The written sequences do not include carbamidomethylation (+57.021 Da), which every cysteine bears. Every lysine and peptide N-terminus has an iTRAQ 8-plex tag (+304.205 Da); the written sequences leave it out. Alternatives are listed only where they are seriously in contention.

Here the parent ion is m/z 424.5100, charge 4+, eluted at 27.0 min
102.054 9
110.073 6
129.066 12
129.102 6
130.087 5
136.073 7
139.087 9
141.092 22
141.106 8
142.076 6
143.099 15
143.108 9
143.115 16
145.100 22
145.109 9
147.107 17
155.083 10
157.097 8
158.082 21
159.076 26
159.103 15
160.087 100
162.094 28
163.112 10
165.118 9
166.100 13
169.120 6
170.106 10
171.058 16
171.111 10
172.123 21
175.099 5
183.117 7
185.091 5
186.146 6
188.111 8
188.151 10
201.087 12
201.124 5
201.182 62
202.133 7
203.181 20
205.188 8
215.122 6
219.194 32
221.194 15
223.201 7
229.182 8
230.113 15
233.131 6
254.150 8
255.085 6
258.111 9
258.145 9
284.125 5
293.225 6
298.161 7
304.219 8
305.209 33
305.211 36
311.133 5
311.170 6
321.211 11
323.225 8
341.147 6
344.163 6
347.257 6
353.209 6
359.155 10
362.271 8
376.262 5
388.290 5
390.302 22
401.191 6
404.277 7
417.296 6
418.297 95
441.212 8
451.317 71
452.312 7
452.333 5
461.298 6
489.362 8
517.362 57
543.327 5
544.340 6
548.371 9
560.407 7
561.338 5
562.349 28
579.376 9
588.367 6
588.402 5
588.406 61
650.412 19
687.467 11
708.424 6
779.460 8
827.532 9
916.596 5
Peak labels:
y1 +K	451.317
y2 +Q	579.376
y3 +A	650.412
y4 +E	779.460
b1 +I	418.297
b2 +V	517.362
b3 +A	588.402
b4 +V	687.467
y2-NH3	562.349
b6-H2O	827.532
a1	390.302
a3	560.407
internal-TGA	230.113
internal-VTG	258.145
internal-TGAE	359.155
imm(E)	102.054
cleaved tag	305.211
Suggested sequence: IVAVTGAEAQK
Confidence in the match: confident, 99%
Close rivals: none
Chemical formula: C61[13C]14H131N19[15N]2O22; Calculated monoisotopic mass: 1694.0188 Da; Matched intensity: 29%; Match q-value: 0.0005; Order not fixed by the main ion series: T5-A7

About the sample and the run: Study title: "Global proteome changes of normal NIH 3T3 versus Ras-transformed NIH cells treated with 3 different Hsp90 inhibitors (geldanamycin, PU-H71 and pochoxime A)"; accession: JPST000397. The sample was obtained from Mus musculus. The digestion used trypsin. MS instrument: TripleTOF 5600.